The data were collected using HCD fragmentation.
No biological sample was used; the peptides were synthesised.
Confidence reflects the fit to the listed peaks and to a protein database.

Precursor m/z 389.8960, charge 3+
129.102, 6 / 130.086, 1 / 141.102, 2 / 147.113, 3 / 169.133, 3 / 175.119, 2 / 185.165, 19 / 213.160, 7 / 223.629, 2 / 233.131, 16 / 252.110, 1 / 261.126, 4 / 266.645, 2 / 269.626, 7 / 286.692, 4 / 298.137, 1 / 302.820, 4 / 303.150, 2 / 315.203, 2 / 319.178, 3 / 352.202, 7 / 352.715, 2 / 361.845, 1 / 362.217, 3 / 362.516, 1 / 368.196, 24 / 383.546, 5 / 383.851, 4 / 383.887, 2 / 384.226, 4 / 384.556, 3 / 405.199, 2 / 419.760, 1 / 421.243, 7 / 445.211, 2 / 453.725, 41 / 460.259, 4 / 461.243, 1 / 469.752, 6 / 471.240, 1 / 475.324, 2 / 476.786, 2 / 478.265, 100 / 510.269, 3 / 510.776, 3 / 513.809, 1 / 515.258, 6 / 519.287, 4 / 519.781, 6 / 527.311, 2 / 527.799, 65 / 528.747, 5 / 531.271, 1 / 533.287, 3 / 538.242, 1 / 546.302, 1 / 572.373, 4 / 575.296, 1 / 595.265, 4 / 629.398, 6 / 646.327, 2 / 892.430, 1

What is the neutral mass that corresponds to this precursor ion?
1166.666 Da = 3 × (m/z − 1.00728).

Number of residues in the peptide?
The peptide has 9 residues.

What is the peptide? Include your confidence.
IVNHYLRPR
Match confidence: firm

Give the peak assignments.
175.119 y1, 352.715 y5(2+), 421.243 y6(2+), 478.265 y7(2+), 319.178 y7(3+), 527.799 y8(2+), 352.202 y8(3+), 213.160 b2, 469.752 y7-17(2+), 519.287 y8-17(2+), 223.629 b4-18(2+), 185.165 a2, 252.110 internal NH